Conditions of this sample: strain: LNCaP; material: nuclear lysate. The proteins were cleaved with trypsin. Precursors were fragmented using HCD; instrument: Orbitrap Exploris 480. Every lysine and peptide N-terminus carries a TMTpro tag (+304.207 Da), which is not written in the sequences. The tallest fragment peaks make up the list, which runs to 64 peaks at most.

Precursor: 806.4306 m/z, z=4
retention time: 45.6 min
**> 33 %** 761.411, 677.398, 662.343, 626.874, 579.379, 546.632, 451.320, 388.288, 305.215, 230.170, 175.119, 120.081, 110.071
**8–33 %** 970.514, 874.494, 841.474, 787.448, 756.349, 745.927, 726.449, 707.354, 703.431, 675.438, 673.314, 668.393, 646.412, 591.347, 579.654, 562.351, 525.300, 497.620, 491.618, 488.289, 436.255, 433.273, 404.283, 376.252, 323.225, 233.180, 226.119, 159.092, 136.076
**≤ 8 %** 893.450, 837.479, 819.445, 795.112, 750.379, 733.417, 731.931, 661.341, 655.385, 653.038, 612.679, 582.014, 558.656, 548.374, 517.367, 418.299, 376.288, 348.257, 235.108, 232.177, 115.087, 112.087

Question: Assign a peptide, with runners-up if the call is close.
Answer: ASEDLKTHM[Oxidation]VVANTMEDFQK, 85%; else ASEDLKTHMVVANTM[Oxidation]EDFQK, 10%
Too few site-determining ions to place the modification firmly.

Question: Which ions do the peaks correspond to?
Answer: imm H (110.071); imm F (120.081); tag ion (305.215); a1 (348.257); b1 (376.252); y1 (451.320); b8+++ (497.620); b9+++ (546.632); y2-NH3 (562.351); y2 (579.379); b10+++ (579.654); b11+++ (612.679); b6++ (626.874); b7-H2O++ (668.393); b7++ (677.398); b4 (707.354); y3 (726.449); b8++ (745.927); b9++ (819.445); y4 (841.474); y5 (970.514)

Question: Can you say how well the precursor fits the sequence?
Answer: +1.6 ppm, based on a calculated m/z of 806.4293.